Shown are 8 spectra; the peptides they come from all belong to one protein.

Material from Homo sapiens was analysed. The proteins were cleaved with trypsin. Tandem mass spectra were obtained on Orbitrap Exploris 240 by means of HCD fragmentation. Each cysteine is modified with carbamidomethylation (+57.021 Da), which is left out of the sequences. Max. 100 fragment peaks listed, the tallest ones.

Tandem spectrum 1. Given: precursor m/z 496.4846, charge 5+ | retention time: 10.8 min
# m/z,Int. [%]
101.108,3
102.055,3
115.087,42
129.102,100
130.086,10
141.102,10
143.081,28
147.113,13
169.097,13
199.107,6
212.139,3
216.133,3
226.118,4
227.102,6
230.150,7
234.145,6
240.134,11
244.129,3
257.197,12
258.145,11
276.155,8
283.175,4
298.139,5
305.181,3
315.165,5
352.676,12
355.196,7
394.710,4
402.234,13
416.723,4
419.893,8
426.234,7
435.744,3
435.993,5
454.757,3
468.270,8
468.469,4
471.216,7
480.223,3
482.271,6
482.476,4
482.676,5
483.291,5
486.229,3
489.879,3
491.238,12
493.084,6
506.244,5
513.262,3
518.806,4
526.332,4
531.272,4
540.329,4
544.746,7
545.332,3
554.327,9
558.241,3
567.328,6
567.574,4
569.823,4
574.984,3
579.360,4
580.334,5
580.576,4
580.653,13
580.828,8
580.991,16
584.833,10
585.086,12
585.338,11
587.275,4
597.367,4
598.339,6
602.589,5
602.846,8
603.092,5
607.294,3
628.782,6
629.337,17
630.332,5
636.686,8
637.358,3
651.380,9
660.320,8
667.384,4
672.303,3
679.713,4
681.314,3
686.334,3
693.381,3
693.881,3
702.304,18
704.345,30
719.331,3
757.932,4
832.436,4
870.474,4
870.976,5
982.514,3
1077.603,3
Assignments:
imm. K: 101.108
imm. E: 102.055
a2: 115.087
y1-H2O: 129.102
y1-NH3: 130.086
b2: 143.081
y1: 147.113
AAT-H2O internal: 226.118
AAT internal: 244.129
y2-H2O: 258.145
y2: 276.155
APE internal: 298.139
b4: 315.165
y6++: 352.676
PEK internal: 355.196
y7++: 416.723
y11+++: 419.893
b5-NH3: 426.234
PEKK internal: 483.291
y4: 506.244
b6-NH3: 554.327
PTTEE internal: 558.241
y15+++: 580.653
y15+++ isotope: 580.991
y5: 607.294
y11++: 629.337
y17+++: 636.686
b7-NH3: 651.380
y6-H2O: 686.334
y12++: 693.381
y12++ isotope: 693.881
y6: 704.345
y7: 832.436
y15++: 870.474
y15++ isotope: 870.976
Possible sequences:
#1 AAATKKPAPEKKPAEKKPTTEEK (firm)

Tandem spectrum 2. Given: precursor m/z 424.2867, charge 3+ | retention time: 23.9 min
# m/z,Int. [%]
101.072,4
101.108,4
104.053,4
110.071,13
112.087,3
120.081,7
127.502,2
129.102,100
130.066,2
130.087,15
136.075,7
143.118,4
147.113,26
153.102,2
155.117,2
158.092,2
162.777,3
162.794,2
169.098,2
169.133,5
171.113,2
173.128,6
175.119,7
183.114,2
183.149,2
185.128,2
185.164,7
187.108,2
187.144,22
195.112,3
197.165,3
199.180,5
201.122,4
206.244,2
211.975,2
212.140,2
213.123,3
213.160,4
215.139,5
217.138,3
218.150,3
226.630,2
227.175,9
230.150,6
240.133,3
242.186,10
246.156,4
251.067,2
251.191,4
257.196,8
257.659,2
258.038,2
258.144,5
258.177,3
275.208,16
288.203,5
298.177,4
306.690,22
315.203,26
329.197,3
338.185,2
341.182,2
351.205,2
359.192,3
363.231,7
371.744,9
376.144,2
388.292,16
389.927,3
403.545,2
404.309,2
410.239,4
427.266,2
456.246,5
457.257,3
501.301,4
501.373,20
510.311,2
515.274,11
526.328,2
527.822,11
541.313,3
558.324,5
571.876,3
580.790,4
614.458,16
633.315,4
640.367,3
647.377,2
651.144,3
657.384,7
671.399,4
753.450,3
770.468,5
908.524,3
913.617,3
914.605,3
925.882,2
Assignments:
a1: 101.108
y1-H2O: 129.102
y1-NH3: 130.087
y1: 147.113
b3-NH3++: 171.113
b2-H2O: 212.140
b2-NH3: 213.123
b2: 230.150
y4++: 251.191
y2-H2O: 257.196
y2-NH3: 258.177
y2: 275.208
b6++: 329.197
TKE-H2O internal: 341.182
TKE internal: 359.192
y3: 388.292
y4: 501.373
b5: 558.324
y10++: 571.876
y5: 614.458
b6-NH3: 640.367
b6: 657.384
b7-NH3: 753.450
b7: 770.468
y8: 913.617
Possible sequences:
#1 KTKEAVLLLKK (firm)

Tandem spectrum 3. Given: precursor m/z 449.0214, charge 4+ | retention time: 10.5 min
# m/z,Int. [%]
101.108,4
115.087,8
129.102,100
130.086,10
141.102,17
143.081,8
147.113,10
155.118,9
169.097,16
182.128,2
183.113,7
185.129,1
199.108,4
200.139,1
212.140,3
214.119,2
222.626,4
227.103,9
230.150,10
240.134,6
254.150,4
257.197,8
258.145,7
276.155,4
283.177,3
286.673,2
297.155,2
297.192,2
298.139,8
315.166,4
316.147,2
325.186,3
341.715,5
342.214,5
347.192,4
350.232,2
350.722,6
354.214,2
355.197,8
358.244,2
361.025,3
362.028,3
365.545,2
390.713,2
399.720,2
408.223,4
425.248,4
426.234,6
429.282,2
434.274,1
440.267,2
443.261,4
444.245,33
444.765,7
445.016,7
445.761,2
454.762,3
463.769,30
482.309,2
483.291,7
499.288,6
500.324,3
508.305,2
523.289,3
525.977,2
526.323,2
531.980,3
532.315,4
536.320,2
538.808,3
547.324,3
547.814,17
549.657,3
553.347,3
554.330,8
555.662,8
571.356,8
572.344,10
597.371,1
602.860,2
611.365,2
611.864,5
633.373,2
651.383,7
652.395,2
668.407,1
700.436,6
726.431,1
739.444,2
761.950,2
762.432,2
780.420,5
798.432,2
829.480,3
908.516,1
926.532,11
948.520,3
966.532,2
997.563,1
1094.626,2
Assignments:
a1: 101.108
AA-CO internal: 115.087
y1-H2O: 129.102
y1-NH3: 130.086
PA-CO internal: 141.102
AA internal: 143.081
y1: 147.113
PA internal: 169.097
b2-H2O: 182.128
b2-NH3: 183.113
PE-CO internal: 199.108
b2: 200.139
TK-H2O internal: 212.140
AAA internal: 214.119
y4++: 222.626
PE internal: 227.103
TK internal: 230.150
b3-NH3: 254.150
KK internal: 257.197
y2-H2O: 258.145
y2: 276.155
y5++: 286.673
KPA internal: 297.192
APE internal: 298.139
AAAT internal: 315.166
b4-NH3: 325.186
b7-NH3++: 341.715
b4: 342.214
y3: 347.192
b7++: 350.232
y6++: 350.722
PEK internal: 355.197
TKK internal: 358.244
y10+++: 365.545
b5-H2O: 425.248
b5-NH3: 426.234
ATKK internal: 429.282
b9++: 434.274
b5: 443.261
y4: 444.245
precursor-NH3++++: 444.765
precursor-NH3++++ isotope: 445.016
y8-H2O++: 454.762
y8++: 463.769
PEKK internal: 483.291
y9++: 499.288
y14+++: 508.305
PAPEK internal: 523.289
y15+++: 531.980
y15+++ isotope: 532.315
b11-NH3++: 538.808
b11++: 547.324
y10++: 547.814
b16+++: 549.657
b6-H2O: 553.347
b6-NH3: 554.330
y16+++: 555.662
b6: 571.356
y5: 572.344
b12-NH3++: 602.860
b12++: 611.365
y11++: 611.864
PAPEKK internal: 651.383
y6: 700.436
y13++: 726.431
y14++: 761.950
y7: 829.480
y8-H2O: 908.516
y8: 926.532
y9: 997.563
y10: 1094.626
Possible sequences:
#1 KAAATKKPAPEKKPAEK (firm)

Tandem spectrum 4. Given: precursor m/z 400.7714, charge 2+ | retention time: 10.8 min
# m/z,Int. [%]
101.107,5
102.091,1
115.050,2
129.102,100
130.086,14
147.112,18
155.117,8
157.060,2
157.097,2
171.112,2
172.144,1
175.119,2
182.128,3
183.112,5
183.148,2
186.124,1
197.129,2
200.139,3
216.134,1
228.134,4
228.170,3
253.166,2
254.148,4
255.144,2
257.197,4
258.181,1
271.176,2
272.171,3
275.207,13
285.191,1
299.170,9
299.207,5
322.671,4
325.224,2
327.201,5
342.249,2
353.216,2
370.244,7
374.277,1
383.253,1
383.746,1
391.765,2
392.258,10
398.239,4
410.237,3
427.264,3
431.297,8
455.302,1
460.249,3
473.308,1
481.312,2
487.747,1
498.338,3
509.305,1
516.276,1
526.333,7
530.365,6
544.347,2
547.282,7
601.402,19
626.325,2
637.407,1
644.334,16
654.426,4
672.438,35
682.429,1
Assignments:
a1: 101.107
y1-H2O: 129.102
y1-NH3: 130.086
y1: 147.112
VG internal: 157.097
AV internal: 171.112
a2: 172.144
b2-H2O: 182.128
b2-NH3: 183.112
b2: 200.139
AVG internal: 228.134
VK internal: 228.170
b3-H2O: 253.166
b3-NH3: 254.148
y2-H2O: 257.197
y2-NH3: 258.181
b3: 271.176
y2: 275.207
GVK internal: 285.191
AAVG internal: 299.170
AVGV internal: 327.201
a4: 342.249
b4-NH3: 353.216
b4: 370.244
y3: 374.277
precursor-H2O++: 391.765
precursor-NH3++: 392.258
b5-NH3: 410.237
b5: 427.264
y4: 431.297
a6: 498.338
b6-NH3: 509.305
b6: 526.333
y5: 530.365
y6: 601.402
b7-NH3: 637.407
b7: 654.426
y7: 672.438
Possible sequences:
#1 KAAVGVKK (firm)

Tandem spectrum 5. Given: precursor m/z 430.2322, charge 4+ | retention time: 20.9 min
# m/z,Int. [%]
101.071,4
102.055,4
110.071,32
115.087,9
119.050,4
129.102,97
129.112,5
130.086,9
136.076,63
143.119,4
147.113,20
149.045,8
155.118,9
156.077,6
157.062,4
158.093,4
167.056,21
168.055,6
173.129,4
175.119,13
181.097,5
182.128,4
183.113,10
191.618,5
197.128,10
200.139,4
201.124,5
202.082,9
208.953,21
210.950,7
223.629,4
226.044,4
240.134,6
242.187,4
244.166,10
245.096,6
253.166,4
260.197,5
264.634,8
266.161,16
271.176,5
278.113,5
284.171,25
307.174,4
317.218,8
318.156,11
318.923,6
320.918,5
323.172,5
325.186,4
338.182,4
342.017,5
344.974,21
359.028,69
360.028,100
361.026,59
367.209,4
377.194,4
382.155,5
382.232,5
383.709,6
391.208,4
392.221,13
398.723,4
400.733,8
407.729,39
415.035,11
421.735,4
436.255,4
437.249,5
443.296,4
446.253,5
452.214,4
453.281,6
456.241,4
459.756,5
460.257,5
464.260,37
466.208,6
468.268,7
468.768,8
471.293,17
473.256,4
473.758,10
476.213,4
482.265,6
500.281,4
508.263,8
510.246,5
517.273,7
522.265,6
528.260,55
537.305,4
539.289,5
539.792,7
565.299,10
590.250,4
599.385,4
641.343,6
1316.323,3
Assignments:
imm. H: 110.071
y1-H2O: 129.102
y1-NH3: 130.086
imm. Y: 136.076
y1: 147.113
b2-H2O: 182.128
b2-NH3: 183.113
b2: 200.139
b3-H2O: 253.166
y4++: 264.634
y2-H2O: 266.161
b3: 271.176
y2: 284.171
NLP internal: 325.186
y3-CH4SO: 367.209
PM[+15.9949]H internal: 382.155
b8-NH3++: 392.221
b8++: 400.733
a5: 443.296
b5-H2O: 453.281
y4-CH4SO: 464.260
b5: 471.293
b9-H2O++: 473.256
b9-NH3++: 473.758
b9++: 482.265
y4-H2O: 510.246
y4: 528.260
b10++: 539.289
b10++ isotope: 539.792
b6: 599.385
y5: 641.343
Possible sequences:
#1 KAASLKSNYNLPM[+15.9949]HK (firm)

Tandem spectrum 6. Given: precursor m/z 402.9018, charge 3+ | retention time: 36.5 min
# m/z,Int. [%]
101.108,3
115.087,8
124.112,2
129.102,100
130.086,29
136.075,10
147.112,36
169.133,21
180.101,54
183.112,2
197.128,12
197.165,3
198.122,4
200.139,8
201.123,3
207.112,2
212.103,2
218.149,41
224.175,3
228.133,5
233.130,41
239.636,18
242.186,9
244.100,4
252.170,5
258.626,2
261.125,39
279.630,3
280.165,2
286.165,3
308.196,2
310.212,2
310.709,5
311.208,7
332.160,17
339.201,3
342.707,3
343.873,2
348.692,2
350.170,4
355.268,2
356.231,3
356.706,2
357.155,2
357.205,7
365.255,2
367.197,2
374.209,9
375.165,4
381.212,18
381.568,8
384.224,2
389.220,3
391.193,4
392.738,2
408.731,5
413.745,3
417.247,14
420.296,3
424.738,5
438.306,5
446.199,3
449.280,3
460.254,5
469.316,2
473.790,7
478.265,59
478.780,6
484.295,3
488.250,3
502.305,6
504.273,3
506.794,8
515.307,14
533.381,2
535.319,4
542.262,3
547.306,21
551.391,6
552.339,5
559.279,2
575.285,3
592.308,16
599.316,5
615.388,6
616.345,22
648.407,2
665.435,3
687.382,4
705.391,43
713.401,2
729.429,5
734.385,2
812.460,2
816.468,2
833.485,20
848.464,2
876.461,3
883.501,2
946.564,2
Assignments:
imm. K: 101.108
y1-H2O: 129.102
y1-NH3: 130.086
imm. Y: 136.075
y1: 147.112
b2-CH4SO: 197.128
y2-H2O: 200.139
y2-NH3: 201.123
NP internal: 212.103
y2: 218.149
LN internal: 228.133
a2: 233.130
y4++: 239.636
LK internal: 242.186
b2: 261.125
b5++: 308.196
b3-CH4SO: 310.212
PYA internal: 332.160
LKL internal: 355.268
KLN internal: 356.231
b6-NH3++: 356.706
b3: 374.209
NPY internal: 375.165
y3: 381.212
precursor-CH4SO+++: 381.568
M[+15.9949]LK internal: 389.220
y7-NH3++: 408.731
b7++: 413.745
y7++: 417.247
b4-CH4SO: 438.306
NPYA internal: 446.199
y4-H2O: 460.254
LKLN internal: 469.316
y8++: 473.790
y4: 478.265
b4-H2O: 484.295
LNPY internal: 488.250
b4: 502.305
y9-CH4SO++: 515.307
y9++: 547.306
b5-CH4SO: 551.391
y5-NH3: 575.285
y5: 592.308
b5: 615.388
b6-CH4SO: 665.435
y6: 705.391
b6: 729.429
y7: 833.485
y8: 946.564
Possible sequences:
#1 IM[+15.9949]LKLNPYAK (firm)

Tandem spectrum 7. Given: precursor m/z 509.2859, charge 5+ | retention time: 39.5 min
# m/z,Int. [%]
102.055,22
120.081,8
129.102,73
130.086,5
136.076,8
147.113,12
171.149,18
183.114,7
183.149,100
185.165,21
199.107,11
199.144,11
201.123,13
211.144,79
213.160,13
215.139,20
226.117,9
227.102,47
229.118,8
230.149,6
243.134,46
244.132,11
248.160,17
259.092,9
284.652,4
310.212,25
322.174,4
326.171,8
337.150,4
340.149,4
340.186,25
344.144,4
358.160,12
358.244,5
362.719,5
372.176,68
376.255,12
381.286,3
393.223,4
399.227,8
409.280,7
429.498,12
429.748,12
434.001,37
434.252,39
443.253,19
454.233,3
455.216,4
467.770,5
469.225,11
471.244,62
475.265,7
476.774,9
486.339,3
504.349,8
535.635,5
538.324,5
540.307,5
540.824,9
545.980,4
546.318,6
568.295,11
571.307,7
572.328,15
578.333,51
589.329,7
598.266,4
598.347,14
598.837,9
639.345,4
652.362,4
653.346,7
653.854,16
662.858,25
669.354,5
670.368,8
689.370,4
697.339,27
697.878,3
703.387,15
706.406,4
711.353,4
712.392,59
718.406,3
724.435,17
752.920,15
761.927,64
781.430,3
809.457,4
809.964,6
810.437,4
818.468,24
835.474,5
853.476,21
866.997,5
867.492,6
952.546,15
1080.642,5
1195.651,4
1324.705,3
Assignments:
imm. E: 102.055
y1-H2O: 129.102
y1-NH3: 130.086
imm. Y: 136.076
y1: 147.113
VV-CO internal: 171.149
LP-CO internal: 183.149
LV-CO internal: 185.165
PE-CO internal: 199.107
VV internal: 199.144
EV-CO internal: 201.123
LP internal: 211.144
LV internal: 213.160
a2: 215.139
PE internal: 227.102
EV internal: 229.118
y2-H2O: 230.149
b2: 243.134
y2: 248.160
EE internal: 259.092
PLV internal: 310.212
PEL-H2O internal: 322.174
EVP internal: 326.171
EEV-H2O internal: 340.149
PEL internal: 340.186
VED internal: 344.144
EEV internal: 358.160
y3-H2O: 358.244
y6++: 362.719
b3: 372.176
y3: 376.255
y10+++: 399.227
PLVV internal: 409.280
EEVP internal: 455.216
y8-H2O++: 467.770
b4: 471.244
y12+++: 475.265
y8++: 476.774
y4-H2O: 486.339
y4: 504.349
PLVVE internal: 538.324
y9++: 540.824
y14+++: 545.980
y14+++ isotope: 546.318
b5: 568.295
y15+++: 578.333
y10-H2O++: 589.329
PLVVED internal: 653.346
y11-H2O++: 653.854
y11++: 662.858
b6: 697.339
y12-H2O++: 703.387
y12++: 712.392
y6: 724.435
y13-H2O++: 752.920
y13++: 761.927
y14-H2O++: 809.457
y14-H2O++ isotope: 809.964
y14++: 818.468
y7-H2O: 835.474
y7: 853.476
y15++: 866.997
y15++ isotope: 867.492
y8: 952.546
y9: 1080.642
y11: 1324.705
Possible sequences:
#1 IEEVPELPLVVEDKVEGYKKTK (firm)

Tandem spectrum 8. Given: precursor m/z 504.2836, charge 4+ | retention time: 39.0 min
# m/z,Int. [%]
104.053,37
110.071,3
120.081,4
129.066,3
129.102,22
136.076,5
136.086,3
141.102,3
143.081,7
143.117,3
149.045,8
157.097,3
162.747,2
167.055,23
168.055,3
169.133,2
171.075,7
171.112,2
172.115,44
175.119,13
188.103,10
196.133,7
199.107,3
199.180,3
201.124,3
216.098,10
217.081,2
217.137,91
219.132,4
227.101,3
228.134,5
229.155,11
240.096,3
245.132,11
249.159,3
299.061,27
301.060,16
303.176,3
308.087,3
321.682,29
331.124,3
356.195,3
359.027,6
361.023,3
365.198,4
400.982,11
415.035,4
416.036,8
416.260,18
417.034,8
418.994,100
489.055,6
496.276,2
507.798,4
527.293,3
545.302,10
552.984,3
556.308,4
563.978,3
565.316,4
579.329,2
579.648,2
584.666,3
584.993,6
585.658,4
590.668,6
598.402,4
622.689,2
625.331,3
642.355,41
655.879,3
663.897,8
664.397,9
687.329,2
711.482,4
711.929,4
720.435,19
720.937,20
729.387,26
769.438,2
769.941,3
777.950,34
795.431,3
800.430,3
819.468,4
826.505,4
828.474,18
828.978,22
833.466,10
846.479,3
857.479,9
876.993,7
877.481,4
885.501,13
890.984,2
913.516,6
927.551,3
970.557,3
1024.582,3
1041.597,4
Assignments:
imm. M: 104.053
y1: 175.119
NT-CO internal: 188.103
PE-CO internal: 199.107
LS internal: 201.124
NT internal: 216.098
TD internal: 217.081
a2: 217.137
PE internal: 227.101
IN internal: 228.134
b2: 245.132
y2: 303.176
y5++: 321.682
NTD internal: 331.124
y6-H2O++: 356.195
y6++: 365.198
y3: 416.260
y4-H2O: 527.293
y4: 545.302
y15+++: 590.668
y5-NH3: 625.331
y5: 642.355
y11++: 663.897
y11++ isotope: 664.397
y12-NH3++: 711.929
y12++: 720.435
y12++ isotope: 720.937
y6: 729.387
y13-NH3++: 769.438
y13-NH3++ isotope: 769.941
y13++: 777.950
y14-H2O++: 819.468
y14++: 828.474
y14++ isotope: 828.978
y7: 857.479
y15-NH3++: 876.993
y15++: 885.501
y8: 970.557
Possible sequences:
#1 MINTDLSRILKSPEIQR (firm)

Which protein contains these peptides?
Large ribosomal subunit protein uL4 (RPL4, P36578).

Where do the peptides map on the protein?
IEEVPELPLVVEDKVEGYKKTK (144-165), KTKEAVLLLKK (163-173), KAASLKSNYNLPMHK (269-283), MINTDLSRILKSPEIQR (284-300), IMLKLNPYAK (324-333), KAAVGVKK (384-391), KAAATKKPAPEKKPAEK (400-416), AAATKKPAPEKKPAEKKPTTEEK (401-423).

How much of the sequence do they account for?
104 of 427 residues, which is 24%.